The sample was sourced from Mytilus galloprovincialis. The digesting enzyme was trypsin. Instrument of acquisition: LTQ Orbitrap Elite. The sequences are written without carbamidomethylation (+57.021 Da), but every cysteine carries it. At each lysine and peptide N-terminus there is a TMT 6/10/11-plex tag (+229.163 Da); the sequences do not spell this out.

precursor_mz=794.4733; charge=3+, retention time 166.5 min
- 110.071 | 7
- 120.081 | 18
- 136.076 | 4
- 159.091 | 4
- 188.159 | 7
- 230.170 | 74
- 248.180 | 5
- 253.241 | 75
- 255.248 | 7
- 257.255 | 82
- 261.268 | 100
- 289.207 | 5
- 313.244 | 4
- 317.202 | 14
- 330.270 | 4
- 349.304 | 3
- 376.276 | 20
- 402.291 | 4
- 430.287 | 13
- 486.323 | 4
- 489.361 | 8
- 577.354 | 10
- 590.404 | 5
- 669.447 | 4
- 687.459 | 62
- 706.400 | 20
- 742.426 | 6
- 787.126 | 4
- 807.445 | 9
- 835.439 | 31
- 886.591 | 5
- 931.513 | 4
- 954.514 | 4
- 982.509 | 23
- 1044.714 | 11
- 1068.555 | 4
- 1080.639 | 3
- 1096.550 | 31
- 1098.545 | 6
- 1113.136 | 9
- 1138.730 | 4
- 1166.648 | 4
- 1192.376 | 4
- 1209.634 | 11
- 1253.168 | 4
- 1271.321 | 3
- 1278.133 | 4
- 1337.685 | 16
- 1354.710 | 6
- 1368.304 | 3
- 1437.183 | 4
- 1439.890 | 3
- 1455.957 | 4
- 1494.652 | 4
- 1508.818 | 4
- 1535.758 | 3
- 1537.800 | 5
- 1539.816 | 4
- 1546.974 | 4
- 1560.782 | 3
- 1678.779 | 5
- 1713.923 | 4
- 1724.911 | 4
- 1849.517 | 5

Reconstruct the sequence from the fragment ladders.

With a charge of 3+, the precursor at m/z 794.4733 amounts to 2380.398 Da as a neutral molecule.

From a start of water plus a proton (19.018), the y ions read from the C-terminal end:
y1 376.276: +357.258 = K(+229.16)
y2 489.361: +113.085 = L/I
y3 590.404: +101.043 = T
y4 687.459: +97.055 = P
y5 1044.714: +357.255 = K(+229.16)
y? 1546.974: +502.260 = an open gap
Last y ion to whole peptide (MH+): 834.43 = an open gap

b series (read from the N-terminus; start 1.007, a proton):
b1 317.202: +316.195 = S with the terminal +229.16
b2 430.287: +113.085 = L/I
b3 577.354: +147.067 = F
b4 706.400: +129.046 = E
b5 835.439: +129.039 = E
b6 982.509: +147.070 = F
b7 1096.550: +114.041 = N
b8 1209.634: +113.084 = L/I
b9 1337.685: +128.051 = Q

The matching sequence is SIFEEFNIQKPTIK, which has a calculated mass of 2380.397 Da. The ladders do not distinguish L from I.

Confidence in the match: 0.99
Annotation: 376.276 = y1 | 489.361 = y2 | 590.404 = y3 | 687.459 = y4 | 1044.714 = y5 | 1546.974 = y9 | 317.202 = b1 | 430.287 = b2 | 577.354 = b3 | 706.400 = b4 | 835.439 = b5 | 982.509 = b6 | 1096.550 = b7 | 1209.634 = b8 | 1337.685 = b9 | 669.447 = y4-18 | 289.207 = a1 | 402.291 = a2 | 807.445 = a5 | 954.514 = a6 | 1068.555 = a7 | 120.081 = immonium F | 230.170 = cleaved tag